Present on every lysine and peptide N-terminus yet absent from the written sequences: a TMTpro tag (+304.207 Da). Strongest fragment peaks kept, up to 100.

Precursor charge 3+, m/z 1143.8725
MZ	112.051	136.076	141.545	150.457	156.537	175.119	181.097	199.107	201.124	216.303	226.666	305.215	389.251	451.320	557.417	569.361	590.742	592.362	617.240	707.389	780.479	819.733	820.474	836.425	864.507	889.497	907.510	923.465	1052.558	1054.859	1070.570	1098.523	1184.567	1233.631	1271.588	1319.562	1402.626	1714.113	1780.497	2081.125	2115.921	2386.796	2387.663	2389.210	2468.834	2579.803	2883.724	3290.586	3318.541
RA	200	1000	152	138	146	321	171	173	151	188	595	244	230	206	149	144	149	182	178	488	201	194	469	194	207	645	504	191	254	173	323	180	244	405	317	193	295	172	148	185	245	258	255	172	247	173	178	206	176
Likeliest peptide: SSLDLSYYPTSSSTSFMSSSSSSSSWLTR 0.90
PTMs: only the fixed ones | Formula: C141[13C]7H226N34[15N]2O55S | Monoisotopic mass: 3428.5891 Da | Precursor error: +1.9 ppm | Cleavages seen: 12 of 28 | Protein: Emerin (EMD, P50402) | Residues: 175-203 | Species: Homo sapiens
Matched peaks:
mz,ion
136.076,imm(Y)
175.119,y1
181.097,PT-H2O internal
199.107,PT internal
201.124,SL internal
305.215,whole tag
389.251,y3
592.362,b3
707.389,b4
820.474,b5
836.425,y7
889.497,b6-H2O
907.510,b6
923.465,y8
1052.558,b7-H2O
1070.570,b7
1233.631,b8
1271.588,y12
1402.626,y13

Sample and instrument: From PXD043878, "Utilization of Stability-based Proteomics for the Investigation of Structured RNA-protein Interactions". Species of origin: Homo sapiens. Sample details: strain: LNCaP; material: nuclear lysate. The peptides result from digestion with trypsin. Recorded with HCD fragmentation (instrument: Orbitrap Exploris 480).